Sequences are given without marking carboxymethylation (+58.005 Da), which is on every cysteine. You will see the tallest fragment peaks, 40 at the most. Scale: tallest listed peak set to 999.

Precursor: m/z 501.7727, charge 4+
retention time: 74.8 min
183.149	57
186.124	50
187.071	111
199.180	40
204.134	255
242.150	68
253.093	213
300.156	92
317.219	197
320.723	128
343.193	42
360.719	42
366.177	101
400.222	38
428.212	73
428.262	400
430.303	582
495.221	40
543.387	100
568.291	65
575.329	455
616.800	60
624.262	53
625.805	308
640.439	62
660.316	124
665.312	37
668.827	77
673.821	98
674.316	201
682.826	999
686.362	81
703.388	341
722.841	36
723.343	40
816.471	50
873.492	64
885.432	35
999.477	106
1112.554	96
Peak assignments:
y2-H2O+ 186.124
y2+ 204.134
b2+ 253.093
y3+ 317.219
y6++ 320.723
b3+ 366.177
y4+ 430.303
b4+ 495.221
y5+ 543.387
b9++ 568.291
b10-H2O++ 616.800
b5+ 624.262
b10++ 625.805
y6+ 640.439
b11-H2O++ 673.821
b11-NH3++ 674.316
b11++ 682.826
b12-NH3++ 722.841
b12-NH3++ 13C 723.343
Hits:
1) DHIEEIRLEDNPIILGK, probability 0.99
Modifications: none | Chemical formula: C88H146N24O29 | Theoretical neutral mass: 2003.0688 Da | Share of listed intensity explained: 60% | Bonds covered: 11 of 16 | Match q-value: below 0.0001 | Protein: Mimecan (OGN, A0A8D0X3E2) | Precursor neutral mass: 2003.062 Da | Residues whose order the peaks leave open: D1-H2, I6-E9, G16-K17

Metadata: The biological material was derived from Sus scrofa. Conditions of this sample: material: vocal fold; treatment: native (not decellularized). The sample was digested using trypsin. Analysis was carried out on Orbitrap Fusion.